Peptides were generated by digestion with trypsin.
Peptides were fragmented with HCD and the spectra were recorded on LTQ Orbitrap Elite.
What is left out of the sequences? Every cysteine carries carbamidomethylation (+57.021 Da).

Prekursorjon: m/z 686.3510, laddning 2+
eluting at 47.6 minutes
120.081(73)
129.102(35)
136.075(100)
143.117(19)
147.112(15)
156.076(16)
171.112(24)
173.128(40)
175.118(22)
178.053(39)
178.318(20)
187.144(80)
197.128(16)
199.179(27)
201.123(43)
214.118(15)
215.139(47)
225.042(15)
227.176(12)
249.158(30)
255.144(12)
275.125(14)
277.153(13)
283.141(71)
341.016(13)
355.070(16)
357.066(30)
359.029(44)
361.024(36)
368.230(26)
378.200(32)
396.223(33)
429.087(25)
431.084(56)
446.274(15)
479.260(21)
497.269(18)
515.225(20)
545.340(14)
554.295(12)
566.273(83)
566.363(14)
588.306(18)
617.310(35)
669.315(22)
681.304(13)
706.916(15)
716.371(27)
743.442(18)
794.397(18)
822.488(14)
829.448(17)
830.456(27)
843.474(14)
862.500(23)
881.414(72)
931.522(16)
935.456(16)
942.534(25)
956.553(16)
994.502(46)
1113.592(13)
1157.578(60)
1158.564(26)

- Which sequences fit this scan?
  TLYLSLDPYMR (99%)

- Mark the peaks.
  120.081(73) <unknown>
129.102(35) <unknown>
136.075(100) <imm(Y)>
143.117(19) <unknown>
147.112(15) <unknown>
156.076(16) <unknown>
171.112(24) <unknown>
173.128(40) <unknown>
175.118(22) <y1+>
178.053(39) <unknown>
178.318(20) <unknown>
187.144(80) <a2+>
197.128(16) <b2-H2O+>
199.179(27) <unknown>
201.123(43) <unknown>
214.118(15) <unknown>
215.139(47) <b2+>
225.042(15) <unknown>
227.176(12) <unknown>
249.158(30) <unknown>
255.144(12) <unknown>
275.125(14) <unknown>
277.153(13) <unknown>
283.141(71) <unknown>
341.016(13) <unknown>
355.070(16) <unknown>
357.066(30) <unknown>
359.029(44) <unknown>
361.024(36) <unknown>
368.230(26) <unknown>
378.200(32) <b3+>
396.223(33) <unknown>
429.087(25) <unknown>
431.084(56) <unknown>
446.274(15) <unknown>
479.260(21) <unknown>
497.269(18) <unknown>
515.225(20) <unknown>
545.340(14) <unknown>
554.295(12) <unknown>
566.273(83) <y4+>
566.363(14) <unknown>
588.306(18) <unknown>
617.310(35) <unknown>
669.315(22) <unknown>
681.304(13) <y5+>
706.916(15) <unknown>
716.371(27) <unknown>
743.442(18) <unknown>
794.397(18) <y6+>
822.488(14) <unknown>
829.448(17) <unknown>
830.456(27) <unknown>
843.474(14) <unknown>
862.500(23) <unknown>
881.414(72) <y7+>
931.522(16) <unknown>
935.456(16) <unknown>
942.534(25) <unknown>
956.553(16) <unknown>
994.502(46) <y8+>
1113.592(13) <unknown>
1157.578(60) <y9+>
1158.564(26) <unknown>

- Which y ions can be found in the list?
  y1, y4, y5, y6, y7, y8 and y9.

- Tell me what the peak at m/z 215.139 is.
  m/z 215.139 represents b2+, namely the first 2 residues (TL), charge 1+.